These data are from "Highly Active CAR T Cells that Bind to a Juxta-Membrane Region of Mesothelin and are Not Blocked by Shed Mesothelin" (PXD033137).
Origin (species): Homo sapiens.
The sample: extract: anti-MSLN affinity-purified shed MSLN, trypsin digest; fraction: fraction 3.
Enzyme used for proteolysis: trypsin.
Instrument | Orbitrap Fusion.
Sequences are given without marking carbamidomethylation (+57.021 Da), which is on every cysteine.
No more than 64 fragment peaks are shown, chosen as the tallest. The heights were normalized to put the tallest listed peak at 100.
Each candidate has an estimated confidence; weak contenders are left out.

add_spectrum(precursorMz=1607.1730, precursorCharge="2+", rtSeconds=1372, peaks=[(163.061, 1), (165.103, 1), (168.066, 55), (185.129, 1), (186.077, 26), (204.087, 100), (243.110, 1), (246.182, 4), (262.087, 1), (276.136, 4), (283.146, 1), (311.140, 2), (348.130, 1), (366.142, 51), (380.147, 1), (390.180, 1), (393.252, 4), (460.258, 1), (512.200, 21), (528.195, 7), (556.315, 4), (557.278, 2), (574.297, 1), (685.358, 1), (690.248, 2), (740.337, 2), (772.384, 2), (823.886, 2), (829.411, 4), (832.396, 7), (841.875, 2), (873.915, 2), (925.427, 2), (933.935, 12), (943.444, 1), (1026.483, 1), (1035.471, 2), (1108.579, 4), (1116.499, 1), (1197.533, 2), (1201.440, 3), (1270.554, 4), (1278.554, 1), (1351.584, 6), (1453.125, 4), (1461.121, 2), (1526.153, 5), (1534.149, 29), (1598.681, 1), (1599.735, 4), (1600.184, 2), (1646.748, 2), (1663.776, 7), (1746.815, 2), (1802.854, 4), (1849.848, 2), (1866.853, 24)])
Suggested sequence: LAFQNM(+15.99)NGSEYFVK carrying about 1550 Da of N-glycan of unsettled composition
Estimated probability: 0.90
Measured neutral mass: 3212.331 Da
Annotated peaks: oxonium HexNAc-2H2O 168.066, b(2) 185.129, oxonium HexNAc-H2O 186.077, oxonium HexNAc 204.087, int QN 243.110, y(2) 246.182, int NM(+15.99) 262.087, int FQ 276.136, int YF-28 283.146, int YF 311.140, oxonium HexHexNAc 366.142, int SEY 380.147, int FQN 390.180, y(3) 393.252, b(4) 460.258, oxonium HexHexNAcFuc 512.200, oxonium Hex2HexNAc 528.195, y(4) 556.315, b(5)-17 557.278, b(5) 574.297, y(5) 685.358, y(12)^2 740.337, y(6) 772.384, y(7) 829.411, Y0^2 832.396, Y1^2 933.935, y(8) 943.444, Y2^2 1035.471, Y3^2 1116.499, Y4^2 1197.533, Y5^2 1278.554, Y0 1663.776, Y1 1866.853